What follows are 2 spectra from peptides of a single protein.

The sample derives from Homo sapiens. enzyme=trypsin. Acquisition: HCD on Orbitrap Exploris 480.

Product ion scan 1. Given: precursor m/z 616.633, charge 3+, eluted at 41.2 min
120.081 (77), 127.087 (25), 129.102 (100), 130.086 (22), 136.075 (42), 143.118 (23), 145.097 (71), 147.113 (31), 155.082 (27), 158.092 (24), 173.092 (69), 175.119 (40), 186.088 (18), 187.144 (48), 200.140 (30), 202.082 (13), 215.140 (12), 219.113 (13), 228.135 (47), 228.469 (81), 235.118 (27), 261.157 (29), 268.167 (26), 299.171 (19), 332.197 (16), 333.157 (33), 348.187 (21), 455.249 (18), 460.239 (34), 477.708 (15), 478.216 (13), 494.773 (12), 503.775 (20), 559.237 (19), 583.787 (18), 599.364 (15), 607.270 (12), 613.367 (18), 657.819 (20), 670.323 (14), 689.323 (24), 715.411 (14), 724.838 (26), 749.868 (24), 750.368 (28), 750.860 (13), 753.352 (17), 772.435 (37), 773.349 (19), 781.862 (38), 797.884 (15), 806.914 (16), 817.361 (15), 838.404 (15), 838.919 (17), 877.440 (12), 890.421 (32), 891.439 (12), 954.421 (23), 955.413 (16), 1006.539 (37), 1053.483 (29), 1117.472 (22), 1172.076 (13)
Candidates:
1) ATLNAFLYHM[+15.9949]GQHSNK [confident, 99%]
Fragment matches:
120.081 77 immonium F
127.087 25 none
129.102 100 y_1-18
130.086 22 y_1-17
136.075 42 immonium Y
143.118 23 none
145.097 71 a_2
147.113 31 y_1
155.082 27 b_2-18
158.092 24 none
173.092 69 b_2
175.119 40 none
186.088 18 none
187.144 48 none
200.140 30 none
202.082 13 none
215.140 12 none
219.113 13 none
228.135 47 none
228.469 81 none
235.118 27 none
261.157 29 y_2
268.167 26 b_3-18
299.171 19 internal-LNA
332.197 16 internal-AFL
333.157 33 internal-NAF
348.187 21 y_3
455.249 18 none
460.239 34 none
477.708 15 y_8^2
478.216 13 none
494.773 12 none
503.775 20 none
559.237 19 y_9^2
583.787 18 none
599.364 15 none
607.270 12 y_10-17^2
613.367 18 none
657.819 20 none
670.323 14 y_6
689.323 24 y_11^2
715.411 14 none
724.838 26 y_12^2
749.868 24 none
750.368 28 none
750.860 13 b_13^2
753.352 17 none
772.435 37 none
773.349 19 y_13-17^2
781.862 38 y_13^2
797.884 15 none
806.914 16 none
817.361 15 y_7
838.404 15 y_14^2
838.919 17 none
877.440 12 b_8-17
890.421 32 y_8-64
891.439 12 none
954.421 23 y_8
955.413 16 none
1006.539 37 none
1053.483 29 y_9-64
1117.472 22 y_9
1172.076 13 none

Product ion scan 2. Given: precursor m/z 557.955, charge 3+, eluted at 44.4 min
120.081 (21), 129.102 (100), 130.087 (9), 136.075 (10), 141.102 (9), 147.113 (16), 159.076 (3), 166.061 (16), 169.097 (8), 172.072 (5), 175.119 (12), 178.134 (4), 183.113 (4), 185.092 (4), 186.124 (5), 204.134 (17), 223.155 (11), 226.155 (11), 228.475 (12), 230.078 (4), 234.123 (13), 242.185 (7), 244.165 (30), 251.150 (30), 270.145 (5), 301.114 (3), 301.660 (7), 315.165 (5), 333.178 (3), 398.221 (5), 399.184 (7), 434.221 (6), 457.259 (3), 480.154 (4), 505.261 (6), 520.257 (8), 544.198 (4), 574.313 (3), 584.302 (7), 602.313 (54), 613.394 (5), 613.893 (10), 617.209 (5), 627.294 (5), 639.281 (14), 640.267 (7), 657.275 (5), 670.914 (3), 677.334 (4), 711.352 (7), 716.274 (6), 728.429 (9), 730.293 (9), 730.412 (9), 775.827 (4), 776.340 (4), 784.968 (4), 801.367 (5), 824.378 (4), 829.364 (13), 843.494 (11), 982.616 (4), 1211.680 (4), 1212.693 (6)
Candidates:
1) LHFDNCVLKPATEGK [confident, 99%]
Fragment matches:
120.081 21 immonium F
129.102 100 y_1-18
130.087 9 y_1-17
136.075 10 none
141.102 9 none
147.113 16 y_1
159.076 3 none
166.061 16 none
169.097 8 none
172.072 5 none
175.119 12 none
178.134 4 none
183.113 4 none
185.092 4 none
186.124 5 y_2-18
204.134 17 y_2
223.155 11 a_2
226.155 11 none
228.475 12 none
230.078 4 none
234.123 13 none
242.185 7 none
244.165 30 none
251.150 30 b_2
270.145 5 internal-PAT
301.114 3 none
301.660 7 y_6^2
315.165 5 y_3-18
333.178 3 y_3
398.221 5 b_3
399.184 7 internal-PATE
434.221 6 y_4
457.259 3 none
480.154 4 internal-FDNC
505.261 6 y_5
520.257 8 y_14^3
544.198 4 none
574.313 3 none
584.302 7 b_10^2
602.313 54 y_6
613.394 5 none
613.893 10 none
617.209 5 none
627.294 5 b_5
639.281 14 none
640.267 7 none
657.275 5 none
670.914 3 none
677.334 4 none
711.352 7 y_13^2
716.274 6 none
728.429 9 none
730.293 9 b_6
730.412 9 y_7
775.827 4 none
776.340 4 none
784.968 4 none
801.367 5 a_7
824.378 4 none
829.364 13 b_7
843.494 11 y_8
982.616 4 none
1211.680 4 none
1212.693 6 none

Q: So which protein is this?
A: ATPase family AAA domain-containing protein 3B (ATAD3B, Q5T9A4).

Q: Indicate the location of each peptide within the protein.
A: ATLNAFLYHMGQHSNK (431-446), LHFDNCVLKPATEGK (487-501).

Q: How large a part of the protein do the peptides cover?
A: Out of 648 residues, 31; that is 5%.